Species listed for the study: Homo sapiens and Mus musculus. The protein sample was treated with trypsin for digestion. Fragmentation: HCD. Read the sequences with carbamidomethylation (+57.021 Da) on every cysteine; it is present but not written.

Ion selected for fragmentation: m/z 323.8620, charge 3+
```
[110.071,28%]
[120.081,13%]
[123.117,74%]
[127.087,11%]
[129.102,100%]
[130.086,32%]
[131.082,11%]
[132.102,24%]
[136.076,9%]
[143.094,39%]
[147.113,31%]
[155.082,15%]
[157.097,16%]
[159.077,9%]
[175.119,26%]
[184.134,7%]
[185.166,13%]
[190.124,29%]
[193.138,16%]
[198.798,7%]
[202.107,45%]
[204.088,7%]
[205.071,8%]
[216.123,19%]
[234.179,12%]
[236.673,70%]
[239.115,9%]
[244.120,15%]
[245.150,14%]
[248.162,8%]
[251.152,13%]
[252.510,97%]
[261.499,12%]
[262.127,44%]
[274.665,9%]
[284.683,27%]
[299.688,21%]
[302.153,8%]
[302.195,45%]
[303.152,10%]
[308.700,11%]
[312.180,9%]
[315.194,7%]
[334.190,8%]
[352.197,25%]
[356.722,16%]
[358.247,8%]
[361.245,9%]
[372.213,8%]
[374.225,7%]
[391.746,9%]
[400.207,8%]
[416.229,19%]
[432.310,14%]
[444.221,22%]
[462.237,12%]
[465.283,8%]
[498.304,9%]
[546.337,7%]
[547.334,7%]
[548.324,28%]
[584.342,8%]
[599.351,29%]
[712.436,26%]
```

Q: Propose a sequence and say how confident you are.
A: TGVLTHITK, probability 0.99

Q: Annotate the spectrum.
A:
110.071 → immonium H
129.102 → y1-H2O
130.086 → y1-NH3
131.082 → a2
147.113 → y1
159.077 → b2
248.162 → y2
356.722 → y6(2+)
361.245 → y3
498.304 → y4
599.351 → y5
712.436 → y6

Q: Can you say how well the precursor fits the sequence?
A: Using the theoretical m/z of 323.8624, one obtains an error of -1.3 ppm.

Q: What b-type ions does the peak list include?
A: b2.

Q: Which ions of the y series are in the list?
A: y1, y2, y3, y4, y5 and y6.